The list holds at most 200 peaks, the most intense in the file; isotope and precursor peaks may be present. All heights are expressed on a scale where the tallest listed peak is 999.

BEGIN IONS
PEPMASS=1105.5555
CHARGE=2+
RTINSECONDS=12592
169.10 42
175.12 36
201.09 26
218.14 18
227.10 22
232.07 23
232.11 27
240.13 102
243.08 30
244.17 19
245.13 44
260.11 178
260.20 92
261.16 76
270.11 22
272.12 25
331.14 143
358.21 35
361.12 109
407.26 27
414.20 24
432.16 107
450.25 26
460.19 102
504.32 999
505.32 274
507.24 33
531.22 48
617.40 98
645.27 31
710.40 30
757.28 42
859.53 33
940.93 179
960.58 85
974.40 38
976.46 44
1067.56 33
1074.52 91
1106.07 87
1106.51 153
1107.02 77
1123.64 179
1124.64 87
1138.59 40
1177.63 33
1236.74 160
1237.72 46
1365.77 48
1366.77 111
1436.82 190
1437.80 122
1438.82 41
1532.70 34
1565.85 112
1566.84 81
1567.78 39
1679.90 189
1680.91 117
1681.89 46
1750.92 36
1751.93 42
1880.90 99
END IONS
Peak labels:
- int AE, 201.09
- int C[+57.0215]A, 232.07
- a2, 232.11
- int PF, 245.13
- b2, 260.11
- y2, 260.20
- int FL, 261.16
- int AEA, 272.12
- b3, 331.14
- int IPF, 358.21
- int C[+57.0215]AE, 361.12
- y3, 407.26
- int C[+57.0215]AEA, 432.16
- b4, 460.19
- y4, 504.32
- y4 isotope, 505.32
- int EIYT, 507.24
- b5, 531.22
- y5, 617.40
- b6, 645.27
- y12-NH3^2, 710.40
- b7-NH3, 757.28
- y7, 859.53
- y8, 960.58
- b9, 974.40
- y9, 1123.64
- y9 isotope, 1124.64
- y10, 1236.74
- y11, 1365.77
- y12, 1436.82
- y13, 1565.85
- y14, 1679.90
- y14 isotope, 1680.91
- y15, 1750.92
- y15 isotope, 1751.93
Plausible peptides:
1. VC[+57.0215]AEANEAEIYTELIPFLK (prob. 99%)
Elemental formula: C100H156N22O32S
Intensity explained: 70%
Bond coverage: 15 of 18
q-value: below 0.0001
From protein: Clathrin heavy chain (CHC, B8C8U9)
Order not shown by the fragments: V1-C2, E13-L14, L18-K19

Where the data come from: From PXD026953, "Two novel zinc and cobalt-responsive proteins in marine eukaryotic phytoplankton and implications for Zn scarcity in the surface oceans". Sample details: organism: Thalassiosira pseudonana; strain: CCMP1335; material: whole cells; treatment: zinc added (no cobalt); time: log phase; medium: EDTA-buffered trace metal seawater medium. Digestion protease: trypsin. For these measurements the instrument was Q Exactive.